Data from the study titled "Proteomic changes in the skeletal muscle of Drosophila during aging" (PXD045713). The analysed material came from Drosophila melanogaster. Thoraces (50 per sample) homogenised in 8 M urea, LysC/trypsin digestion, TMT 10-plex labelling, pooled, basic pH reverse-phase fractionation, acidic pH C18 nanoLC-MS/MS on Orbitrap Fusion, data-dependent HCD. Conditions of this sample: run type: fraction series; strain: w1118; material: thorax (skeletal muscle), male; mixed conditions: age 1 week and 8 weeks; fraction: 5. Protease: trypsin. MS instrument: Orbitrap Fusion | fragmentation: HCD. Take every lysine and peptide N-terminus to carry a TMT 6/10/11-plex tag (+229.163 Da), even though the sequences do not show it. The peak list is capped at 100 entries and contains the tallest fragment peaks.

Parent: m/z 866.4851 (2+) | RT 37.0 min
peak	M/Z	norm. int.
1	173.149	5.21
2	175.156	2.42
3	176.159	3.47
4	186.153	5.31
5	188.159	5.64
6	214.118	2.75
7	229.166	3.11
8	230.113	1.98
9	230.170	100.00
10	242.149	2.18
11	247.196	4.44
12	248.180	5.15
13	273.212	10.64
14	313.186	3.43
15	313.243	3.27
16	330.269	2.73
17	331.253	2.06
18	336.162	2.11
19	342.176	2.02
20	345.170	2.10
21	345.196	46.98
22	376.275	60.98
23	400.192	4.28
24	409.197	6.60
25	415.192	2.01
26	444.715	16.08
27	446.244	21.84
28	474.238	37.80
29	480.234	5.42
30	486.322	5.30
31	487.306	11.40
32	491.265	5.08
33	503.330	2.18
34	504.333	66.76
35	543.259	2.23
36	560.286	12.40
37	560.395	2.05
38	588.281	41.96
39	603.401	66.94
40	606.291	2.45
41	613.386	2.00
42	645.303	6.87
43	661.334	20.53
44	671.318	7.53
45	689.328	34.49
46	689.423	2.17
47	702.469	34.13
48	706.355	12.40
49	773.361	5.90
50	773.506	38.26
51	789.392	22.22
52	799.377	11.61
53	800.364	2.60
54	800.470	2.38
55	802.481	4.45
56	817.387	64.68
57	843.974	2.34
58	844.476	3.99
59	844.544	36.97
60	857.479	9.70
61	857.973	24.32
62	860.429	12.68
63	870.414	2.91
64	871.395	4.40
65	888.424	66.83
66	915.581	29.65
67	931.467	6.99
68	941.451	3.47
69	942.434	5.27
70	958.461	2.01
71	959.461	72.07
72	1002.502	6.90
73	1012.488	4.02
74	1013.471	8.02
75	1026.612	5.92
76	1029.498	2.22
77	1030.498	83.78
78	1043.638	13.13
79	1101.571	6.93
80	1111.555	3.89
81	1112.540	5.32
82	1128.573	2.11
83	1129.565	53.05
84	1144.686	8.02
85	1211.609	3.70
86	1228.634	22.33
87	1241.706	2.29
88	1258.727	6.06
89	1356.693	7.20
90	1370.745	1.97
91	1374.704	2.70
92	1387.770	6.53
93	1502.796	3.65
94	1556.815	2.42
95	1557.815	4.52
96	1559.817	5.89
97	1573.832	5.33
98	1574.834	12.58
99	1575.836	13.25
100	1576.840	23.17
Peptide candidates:
1. DENTQAAAVVQK, 99%
Formula: C68[13C]8H128N18[15N]2O25; Theoretical neutral mass: 1730.9569 Da; Precursor error: -0.7 ppm; Bonds covered: 11 of 11; From protein: E3 ubiquitin-protein ligase lubel (LUBEL, Q8IPJ3); Residues: 668-679; Organism: Drosophila melanogaster; Precursor neutral mass: 1730.956 Da; Order taken from the database: none
Fragment ions:
* 230.170 = intact tag
* 1030.498 = b8
* 959.461 = b7
* 603.401 = y3
* 888.424 = b6
* 504.333 = y2
* 817.387 = b5
* 376.275 = y1
* 1129.565 = b9
* 345.196 = b1
* 588.281 = b3
* 773.506 = y5
* 474.238 = b2
* 844.544 = y6
* 689.328 = b4
* 702.469 = y4
* 915.581 = y7
* 857.973 = parent-NH3²⁺
* 1228.634 = b10
* 789.392 = a5
* 446.244 = a2
* 661.334 = a4
* 1043.638 = y8
* 860.429 = a6
* 560.286 = a3
* 799.377 = b5-H2O
* 487.306 = y2-NH3
* 857.479 = parent-H2O²⁺
* 1013.471 = b8-NH3
* 1144.686 = y9
* 671.318 = b4-H2O
* 1356.693 = b11
* 931.467 = a7
* 1101.571 = a9
* 1002.502 = a8
* 1387.770 = y11
* 1258.727 = y10
* 1026.612 = y8-NH3
* 1112.540 = b9-NH3
* 486.322 = y2-H2O
* 942.434 = b7-NH3
* 871.395 = b6-NH3
* 1012.488 = b8-H2O
* 1111.555 = b9-H2O
* 1211.609 = b10-NH3
* 941.451 = b7-H2O
* 313.186 = int. AAAV
* 870.414 = b6-H2O
* 214.118 = int. AAA
* 800.364 = b5-NH3
* 1241.706 = y10-NH3
* 242.149 = int. AAV
* 342.176 = int. QAAA
* 415.192 = int. NTQA
* 230.113 = int. TQ
* 1370.745 = y11-NH3